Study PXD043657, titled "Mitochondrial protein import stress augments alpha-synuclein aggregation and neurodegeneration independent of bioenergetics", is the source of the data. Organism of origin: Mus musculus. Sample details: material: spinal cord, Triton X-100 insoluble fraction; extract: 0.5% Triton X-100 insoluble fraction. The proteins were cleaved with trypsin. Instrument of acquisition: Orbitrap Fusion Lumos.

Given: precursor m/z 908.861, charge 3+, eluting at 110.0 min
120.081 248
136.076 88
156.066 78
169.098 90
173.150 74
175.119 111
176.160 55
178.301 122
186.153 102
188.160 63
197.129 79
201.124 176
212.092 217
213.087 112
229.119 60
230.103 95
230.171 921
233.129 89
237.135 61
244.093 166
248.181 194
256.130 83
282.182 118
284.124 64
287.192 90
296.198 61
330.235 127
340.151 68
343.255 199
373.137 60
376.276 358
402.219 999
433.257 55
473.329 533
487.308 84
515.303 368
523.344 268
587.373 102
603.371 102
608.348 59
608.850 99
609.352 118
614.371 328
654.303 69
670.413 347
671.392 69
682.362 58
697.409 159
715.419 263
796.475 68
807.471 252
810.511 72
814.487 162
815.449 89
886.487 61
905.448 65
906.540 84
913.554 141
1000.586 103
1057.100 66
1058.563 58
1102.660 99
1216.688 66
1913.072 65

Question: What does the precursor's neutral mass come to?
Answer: 2723.561 Da = 3 × (m/z − 1.00728).

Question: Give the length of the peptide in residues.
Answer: 21 residues in total.

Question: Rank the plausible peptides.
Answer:
1) (tmt)-GDIVTVVSPALLDRETLENPK(tmt)	very strong

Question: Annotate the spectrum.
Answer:
intact tag	230.171
int. SPA	256.130
int. PAL	282.182
b1	287.192
y1	376.276
b2	402.219
y2	473.329
a3	487.308
b3	515.303
y3	587.373
y8²⁺	608.348
b4	614.371
b5-H2O	697.409
b5	715.419
b6-H2O	796.475
b6	814.487
b7	913.554
b8	1000.586

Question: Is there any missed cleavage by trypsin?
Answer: 1; cleavage was missed after R14.

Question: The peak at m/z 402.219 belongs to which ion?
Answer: m/z 402.219 is assigned as b2, that is, the first 2 residues (GD), charge 1+.